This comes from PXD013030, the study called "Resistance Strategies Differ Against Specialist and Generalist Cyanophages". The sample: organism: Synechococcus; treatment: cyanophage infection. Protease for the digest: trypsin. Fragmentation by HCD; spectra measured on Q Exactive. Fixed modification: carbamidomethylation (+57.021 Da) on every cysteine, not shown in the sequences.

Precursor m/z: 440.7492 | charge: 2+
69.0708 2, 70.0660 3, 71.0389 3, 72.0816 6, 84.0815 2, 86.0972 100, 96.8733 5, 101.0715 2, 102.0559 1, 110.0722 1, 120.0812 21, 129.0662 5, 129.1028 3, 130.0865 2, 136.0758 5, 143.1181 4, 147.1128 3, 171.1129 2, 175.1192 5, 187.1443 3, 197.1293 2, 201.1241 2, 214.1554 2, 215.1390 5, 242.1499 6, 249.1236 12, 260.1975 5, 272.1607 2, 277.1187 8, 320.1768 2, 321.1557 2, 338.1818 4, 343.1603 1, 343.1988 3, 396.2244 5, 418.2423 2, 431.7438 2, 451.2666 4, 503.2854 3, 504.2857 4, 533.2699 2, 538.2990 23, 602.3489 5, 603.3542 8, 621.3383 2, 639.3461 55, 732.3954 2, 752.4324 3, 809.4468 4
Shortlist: {"AGITSLYR": "99%"}
Mods: none
Calculated mass: 879.4814 Da
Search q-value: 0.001
Termini: one end was not made by the enzyme
Peak labels: {"immonium L/I": 86.0972, "a(2)": 101.0715, "b(2)": 129.0662, "immonium Y": 136.0758, "int. GI-CO": 143.1181, "int. GI": 171.1129, "y(1)": 175.1192, "int. IT-CO": 187.1443, "int. IT-H2O": 197.1293, "int. SL": 201.1241, "a(3)": 214.1554, "int. IT": 215.1390, "b(3)": 242.1499, "int. GIT": 272.1607, "y(5)++": 320.1768, "y(2)-NH3": 321.1557, "y(2)": 338.1818, "b(4)": 343.1988, "y(7)-H2O++": 396.2244, "precursor-H2O++": 431.7438, "y(3)": 451.2666, "y(4)": 538.2990, "y(5)-H2O": 621.3383, "y(5)": 639.3461, "y(6)": 752.4324, "y(7)": 809.4468}